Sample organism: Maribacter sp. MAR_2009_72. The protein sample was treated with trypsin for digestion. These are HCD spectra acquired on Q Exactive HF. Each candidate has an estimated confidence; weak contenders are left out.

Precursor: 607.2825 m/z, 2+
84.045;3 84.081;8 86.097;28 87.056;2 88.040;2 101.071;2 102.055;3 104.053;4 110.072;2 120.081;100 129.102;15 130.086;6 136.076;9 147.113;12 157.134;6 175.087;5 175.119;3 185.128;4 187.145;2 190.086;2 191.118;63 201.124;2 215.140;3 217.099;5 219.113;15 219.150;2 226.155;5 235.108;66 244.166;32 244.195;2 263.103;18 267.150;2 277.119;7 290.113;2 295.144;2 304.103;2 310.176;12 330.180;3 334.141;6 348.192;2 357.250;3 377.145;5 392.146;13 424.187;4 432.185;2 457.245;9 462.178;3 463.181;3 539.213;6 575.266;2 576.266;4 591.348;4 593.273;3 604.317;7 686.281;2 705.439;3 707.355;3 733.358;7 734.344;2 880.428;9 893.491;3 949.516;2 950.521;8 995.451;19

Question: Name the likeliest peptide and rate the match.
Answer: AFDFEFFYK, secure, 99%

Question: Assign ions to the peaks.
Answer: y1 147.113; y2 310.176; y3 457.245; y4 604.317; y5 733.358; y6 880.428; y7 995.451; b2 219.113; b3 334.141; y1-18 129.102; y1-17 130.086; a2 191.118; FF-28 internal 267.150; FE internal 277.119; FF internal 295.144; DFE internal 392.146; FEF internal 424.187; FDFE internal 539.213; imm. E-18 84.045; imm. K-17 84.081; imm. D 88.040; imm. E 102.055; imm. F 120.081; imm. Y 136.076
Probably co-isolated: DFGGMISFIPK (2+), giving y2 244.166; b2 263.103; y3 357.250; b4 377.145; y5 591.348; y9 949.516